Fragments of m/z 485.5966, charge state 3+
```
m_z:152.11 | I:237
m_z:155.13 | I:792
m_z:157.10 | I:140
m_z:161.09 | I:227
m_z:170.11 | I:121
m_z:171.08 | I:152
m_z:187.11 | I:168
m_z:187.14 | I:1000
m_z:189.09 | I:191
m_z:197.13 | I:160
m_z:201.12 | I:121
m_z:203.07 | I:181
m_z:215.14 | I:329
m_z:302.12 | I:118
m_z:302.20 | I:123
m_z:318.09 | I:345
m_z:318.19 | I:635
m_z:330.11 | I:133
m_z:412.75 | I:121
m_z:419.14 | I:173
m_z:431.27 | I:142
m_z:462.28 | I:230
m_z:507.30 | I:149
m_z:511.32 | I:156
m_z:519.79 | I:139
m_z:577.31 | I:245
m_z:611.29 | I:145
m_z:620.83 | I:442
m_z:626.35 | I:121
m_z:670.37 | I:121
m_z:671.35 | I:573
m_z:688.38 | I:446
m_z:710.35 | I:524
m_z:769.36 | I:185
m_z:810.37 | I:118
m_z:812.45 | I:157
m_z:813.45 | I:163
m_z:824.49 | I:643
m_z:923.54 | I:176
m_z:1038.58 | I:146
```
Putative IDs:
1. LTSDDVK(+8.01)EQIYK(+8.01)	0.99
Formula: C51[13C]12H103N11[15N]4O23 | Theoretical neutral mass: 1453.7635 Da | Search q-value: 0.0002 | Source protein: Small ribosomal subunit protein uS15 (RPS13, P62277) | Location: 28-39 | Stretches of unproven order: E8-Q9
Fragment annotation: 155.13 = y1 | 161.09 = int. TS-CO | 171.08 = int. TS-H2O | 187.14 = a2 | 189.09 = int. TS | 197.13 = b2-H2O | 203.07 = int. SD | 215.14 = b2 | 318.09 = int. SDD | 318.19 = y2 | 412.75 = y6++ | 419.14 = int. TSDD | 431.27 = y3 | 462.28 = y7++ | 507.30 = int. K(+8.01)EQI | 519.79 = y8++ | 577.31 = y9++ | 620.83 = y10++ | 670.37 = y5-H2O | 671.35 = y11++ | 688.38 = y5 | 824.49 = y6 | 1038.58 = y8

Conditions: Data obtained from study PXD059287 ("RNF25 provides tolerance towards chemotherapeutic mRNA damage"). Species: Homo sapiens. Sample details: strain: HAP1; material: cells; dose: 5 µM; time: 4 hours; extract: diGly (ubiquitin remnant) peptide enrichment. Protease used: trypsin. MS/MS on Q Exactive Plus, fragmentation by HCD.